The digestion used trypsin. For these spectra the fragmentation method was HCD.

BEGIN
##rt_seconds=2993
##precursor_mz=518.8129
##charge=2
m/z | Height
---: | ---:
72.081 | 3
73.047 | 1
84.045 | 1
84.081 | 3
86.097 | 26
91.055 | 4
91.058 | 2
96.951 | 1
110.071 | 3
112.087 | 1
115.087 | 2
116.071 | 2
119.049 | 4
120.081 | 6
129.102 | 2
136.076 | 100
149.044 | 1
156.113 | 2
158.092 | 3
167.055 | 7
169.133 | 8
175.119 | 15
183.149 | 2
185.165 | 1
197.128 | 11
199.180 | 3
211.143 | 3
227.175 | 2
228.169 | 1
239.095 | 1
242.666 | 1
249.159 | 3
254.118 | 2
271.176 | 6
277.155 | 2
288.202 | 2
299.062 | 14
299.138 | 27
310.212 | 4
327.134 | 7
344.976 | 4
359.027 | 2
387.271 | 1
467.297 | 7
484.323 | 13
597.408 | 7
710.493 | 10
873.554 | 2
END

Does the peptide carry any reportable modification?
No, there is none to report.

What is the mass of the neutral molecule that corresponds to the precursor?
A neutral mass of 1035.611 Da follows from (m/z − 1.00728) × 2.

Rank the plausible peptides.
{"YYILPVIR": "99%"}

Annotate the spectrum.
175.119	y(1)
288.202	y(2)
387.271	y(3)
484.323	y(4)
242.666	y(4)²⁺
597.408	y(5)
710.493	y(6)
873.554	y(7)
327.134	b(2)
158.092	y(1)-NH3
271.176	y(2)-NH3
467.297	y(4)-NH3
299.138	a(2)
169.133	int PV-CO
183.149	int LP-CO
197.128	int PV
199.180	int IL-CO
211.143	int LP
227.175	int IL
249.159	int YI-CO
277.155	int YI
310.212	int LPV
72.081	imm(V)
86.097	imm(L/I)
112.087	imm(R-NH3)
136.076	imm(Y)

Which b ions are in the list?
b2.

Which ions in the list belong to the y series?
y1, y2, y3, y4, y5, y6 and y7.

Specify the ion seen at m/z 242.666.
m/z 242.666 is labelled y(4)²⁺, which refers to the last 4 residues (PVIR), charge 2+.

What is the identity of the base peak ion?
m/z 136.076 is identified as imm(Y), representing the immonium ion of tyrosine.